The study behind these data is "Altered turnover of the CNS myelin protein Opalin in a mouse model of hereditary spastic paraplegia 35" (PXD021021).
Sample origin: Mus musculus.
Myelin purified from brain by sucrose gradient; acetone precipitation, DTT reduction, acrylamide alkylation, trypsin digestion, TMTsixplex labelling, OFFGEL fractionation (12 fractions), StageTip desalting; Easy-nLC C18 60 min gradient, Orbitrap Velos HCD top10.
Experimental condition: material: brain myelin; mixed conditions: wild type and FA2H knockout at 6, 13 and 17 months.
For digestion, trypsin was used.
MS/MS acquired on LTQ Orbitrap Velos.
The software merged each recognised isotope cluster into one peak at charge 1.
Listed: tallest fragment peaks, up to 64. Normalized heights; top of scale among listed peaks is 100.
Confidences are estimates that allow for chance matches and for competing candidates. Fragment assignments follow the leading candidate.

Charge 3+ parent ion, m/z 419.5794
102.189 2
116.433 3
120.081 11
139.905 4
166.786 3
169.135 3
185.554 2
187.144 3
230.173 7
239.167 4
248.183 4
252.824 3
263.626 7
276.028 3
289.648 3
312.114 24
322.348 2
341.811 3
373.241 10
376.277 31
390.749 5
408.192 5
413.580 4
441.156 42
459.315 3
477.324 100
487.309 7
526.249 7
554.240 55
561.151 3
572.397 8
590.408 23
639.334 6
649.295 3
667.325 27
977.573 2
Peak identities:
* 477.324 = y2
* 554.240 = b4
* 441.156 = b3
* 376.277 = y1
* 667.325 = b5
* 312.114 = b2
* 590.408 = y3
* 572.397 = y3-H2O
* 526.249 = a4
* 230.173 = intact tag
* 639.334 = a5
* 413.580 = precursor-H2O³⁺
* 239.167 = y2²⁺
* 459.315 = y2-H2O
Proposed peptide: C[+71.0371]HELIITK[+229.1629]
Posterior probability: 0.99
Elemental formula: C53[13C]4H98N13[15N]O15S | Calculated monoisotopic mass: 1255.7161 Da | Intensity explained: 79% | Source protein: Protein kinase C epsilon type (Prkce, P16054) | Species: Mus musculus | Neutral mass: 1255.716 Da | Order not shown by the fragments: C1-H2